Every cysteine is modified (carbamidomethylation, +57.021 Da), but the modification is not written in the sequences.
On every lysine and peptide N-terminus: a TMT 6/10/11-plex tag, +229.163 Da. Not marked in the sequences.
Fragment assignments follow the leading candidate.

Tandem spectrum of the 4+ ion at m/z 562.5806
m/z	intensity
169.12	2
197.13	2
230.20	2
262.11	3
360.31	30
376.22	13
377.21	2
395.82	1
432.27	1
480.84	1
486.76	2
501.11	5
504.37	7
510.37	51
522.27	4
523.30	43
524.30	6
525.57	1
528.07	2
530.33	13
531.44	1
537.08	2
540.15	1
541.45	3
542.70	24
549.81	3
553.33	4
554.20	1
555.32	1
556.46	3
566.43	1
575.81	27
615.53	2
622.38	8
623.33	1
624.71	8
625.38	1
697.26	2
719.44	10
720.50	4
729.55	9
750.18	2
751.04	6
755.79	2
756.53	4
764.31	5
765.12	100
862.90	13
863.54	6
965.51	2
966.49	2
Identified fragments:
376.22  y(1)+ +K
523.30  y(2)+ +F
262.11  y(2)++
622.38  y(3)+ +V
719.44  y(4)+ +P
360.31  y(4)++
549.81  b(5)++
729.55  b(9)++
765.12  b(10)++ +A
510.37  b(10)+++
542.70  b(11)+++ +P
862.90  b(12)++ +V
575.81  y(9)++ or b(12)+++
377.21  y(1)+ isotope
524.30  y(2)+ isotope
623.33  y(3)+ isotope
720.50  y(4)+ isotope
Rank 1: EKRPESQGSAPVFK
Confidence: 99%
Also possible: -
Calculated mass: 2246.2992 Da; Precursor error: -2.6 ppm; Share of listed intensity explained: 77%; Backbone bonds with an ion: 6 of 13; Protein match: Myosin light chain kinase, smooth muscle (Mylk, D3ZFU9); Location: 1131-1144; Protein's organism: Rattus norvegicus; Specificity: one end was not made by the enzyme; Order not fixed by the main ion series: E1-E5, S6-S9

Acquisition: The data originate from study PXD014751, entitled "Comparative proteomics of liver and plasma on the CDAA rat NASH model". The sample was sourced from Rattus norvegicus. Recorded for this sample: strain: Han Wistar (RjHan:WI); time: 12 weeks on diet; diet: CDAA and CSAA animals mixed in one TMT plex. Enzyme: trypsin. Instrument used: Orbitrap Fusion Lumos. Fragmentation used: CID. Fragment m/z values are accurate only to about 0.5.